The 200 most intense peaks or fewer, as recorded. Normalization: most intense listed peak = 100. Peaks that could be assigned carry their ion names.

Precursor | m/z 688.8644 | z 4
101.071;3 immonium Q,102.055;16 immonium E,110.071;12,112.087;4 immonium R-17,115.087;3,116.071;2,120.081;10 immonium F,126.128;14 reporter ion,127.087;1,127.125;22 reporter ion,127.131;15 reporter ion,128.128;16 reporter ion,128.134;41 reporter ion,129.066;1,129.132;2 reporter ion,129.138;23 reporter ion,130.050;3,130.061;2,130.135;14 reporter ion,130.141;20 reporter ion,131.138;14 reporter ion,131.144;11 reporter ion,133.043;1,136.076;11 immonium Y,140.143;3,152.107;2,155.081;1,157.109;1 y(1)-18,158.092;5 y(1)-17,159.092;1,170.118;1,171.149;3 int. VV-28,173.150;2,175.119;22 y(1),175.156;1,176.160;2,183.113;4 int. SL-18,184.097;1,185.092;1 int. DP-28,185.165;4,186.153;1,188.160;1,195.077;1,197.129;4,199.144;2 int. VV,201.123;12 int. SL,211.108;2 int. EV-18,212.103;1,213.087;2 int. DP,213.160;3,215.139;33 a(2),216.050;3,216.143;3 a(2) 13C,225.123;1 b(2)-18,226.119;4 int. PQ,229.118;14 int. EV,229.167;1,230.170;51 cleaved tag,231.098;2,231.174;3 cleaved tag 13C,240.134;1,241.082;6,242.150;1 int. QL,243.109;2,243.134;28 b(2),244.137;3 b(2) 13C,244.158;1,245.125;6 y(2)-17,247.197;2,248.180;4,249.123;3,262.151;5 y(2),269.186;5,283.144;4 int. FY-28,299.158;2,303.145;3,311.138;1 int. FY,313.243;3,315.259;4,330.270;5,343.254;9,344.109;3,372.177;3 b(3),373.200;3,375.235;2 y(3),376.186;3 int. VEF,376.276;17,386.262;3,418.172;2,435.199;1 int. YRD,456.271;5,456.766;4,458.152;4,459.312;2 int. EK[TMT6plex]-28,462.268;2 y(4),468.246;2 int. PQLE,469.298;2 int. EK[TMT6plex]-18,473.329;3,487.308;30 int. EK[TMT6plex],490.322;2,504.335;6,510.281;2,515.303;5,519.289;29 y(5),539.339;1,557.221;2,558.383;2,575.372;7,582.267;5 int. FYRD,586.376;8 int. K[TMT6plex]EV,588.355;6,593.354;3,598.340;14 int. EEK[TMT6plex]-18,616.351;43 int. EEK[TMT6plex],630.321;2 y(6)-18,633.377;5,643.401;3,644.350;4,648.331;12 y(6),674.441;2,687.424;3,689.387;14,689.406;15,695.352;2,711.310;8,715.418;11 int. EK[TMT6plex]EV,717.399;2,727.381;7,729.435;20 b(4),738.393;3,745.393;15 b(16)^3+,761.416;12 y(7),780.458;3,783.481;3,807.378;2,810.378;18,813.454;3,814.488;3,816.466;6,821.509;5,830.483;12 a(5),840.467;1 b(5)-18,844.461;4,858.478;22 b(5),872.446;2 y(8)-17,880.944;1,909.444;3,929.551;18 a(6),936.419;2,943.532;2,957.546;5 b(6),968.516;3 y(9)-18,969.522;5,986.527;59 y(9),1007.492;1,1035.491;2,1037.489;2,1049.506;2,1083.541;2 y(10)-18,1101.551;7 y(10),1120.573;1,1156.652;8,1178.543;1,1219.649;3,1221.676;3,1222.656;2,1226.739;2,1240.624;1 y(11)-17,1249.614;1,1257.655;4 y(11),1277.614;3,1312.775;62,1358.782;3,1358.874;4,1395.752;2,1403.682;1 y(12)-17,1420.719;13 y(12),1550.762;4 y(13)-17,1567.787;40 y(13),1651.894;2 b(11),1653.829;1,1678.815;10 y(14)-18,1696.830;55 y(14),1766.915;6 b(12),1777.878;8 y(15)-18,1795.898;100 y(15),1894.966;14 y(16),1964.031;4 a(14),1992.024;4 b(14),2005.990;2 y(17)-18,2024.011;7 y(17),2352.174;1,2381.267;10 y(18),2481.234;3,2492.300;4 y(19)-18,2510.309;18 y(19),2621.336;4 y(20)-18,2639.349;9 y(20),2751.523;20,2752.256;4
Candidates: {"LEEK[TMT6plex]EVVEFYRDPQLEGSLSR": 0.99}
Mods: a TMT 6/10/11-plex tag on K4 | Calculated mass: 2751.4282 Da | Precursor error: +0.1 ppm | Explained intensity: 71% | Cleavages seen: 19 of 20 | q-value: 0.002 | Protein's organism: Homo sapiens | Order not fixed by the main ion series: P13-Q14

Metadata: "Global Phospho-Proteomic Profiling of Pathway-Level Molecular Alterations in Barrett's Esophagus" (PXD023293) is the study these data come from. The sample was prepared from Homo sapiens. Conditions of this sample: material: esophageal biopsy; multiplexed: Barrett's esophagus, paired adjacent normal and non-Barrett's control biopsies. Digestion protease: trypsin. Data were collected on Q Exactive HF-X. Charge deconvolution was applied to those fragments whose charge was readable.